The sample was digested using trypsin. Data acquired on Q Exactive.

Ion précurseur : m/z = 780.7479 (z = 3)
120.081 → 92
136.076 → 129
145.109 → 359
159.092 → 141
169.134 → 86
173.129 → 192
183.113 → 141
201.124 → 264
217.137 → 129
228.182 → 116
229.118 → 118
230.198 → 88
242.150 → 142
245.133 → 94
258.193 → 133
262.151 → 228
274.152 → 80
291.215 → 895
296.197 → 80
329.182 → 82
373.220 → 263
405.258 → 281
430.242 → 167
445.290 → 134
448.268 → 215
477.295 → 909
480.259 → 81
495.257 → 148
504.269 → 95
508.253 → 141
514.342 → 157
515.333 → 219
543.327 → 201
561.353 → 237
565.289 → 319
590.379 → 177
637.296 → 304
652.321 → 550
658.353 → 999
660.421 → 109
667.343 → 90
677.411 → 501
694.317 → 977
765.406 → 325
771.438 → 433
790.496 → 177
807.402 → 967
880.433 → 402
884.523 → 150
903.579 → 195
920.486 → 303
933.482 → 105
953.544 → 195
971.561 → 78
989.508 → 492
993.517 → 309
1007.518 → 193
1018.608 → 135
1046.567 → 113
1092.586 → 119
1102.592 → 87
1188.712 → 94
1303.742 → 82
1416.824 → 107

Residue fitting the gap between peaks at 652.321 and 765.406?
Subtraction gives 113.085, which matches the residue mass of leucine or isoleucine (L/I) (113.084).

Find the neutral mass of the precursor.
2339.222 Da, from (m/z − 1.00728) × 3.

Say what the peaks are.
120.081 imm. F
145.109 tag ion
173.129 int. LS-CO
183.113 int. LS-H2O
201.124 int. LS
229.118 int. LD
242.150 int. LQ
274.152 b1
291.215 y1
329.182 int. SLQ
405.258 y2
480.259 a3
508.253 b3
565.289 y3
637.296 b4
652.321 y4
694.317 b5
765.406 y5
807.402 b6
880.433 y6
920.486 b7
989.508 b8-H2O
993.517 y7
1007.518 b8
1092.586 y8
1102.592 b9-H2O

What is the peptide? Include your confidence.
[iTRAQ4plex]-ESFEGLLSLQVLDLSC[Carbamidomethyl]NK[iTRAQ4plex]
Assignment confidence: very strong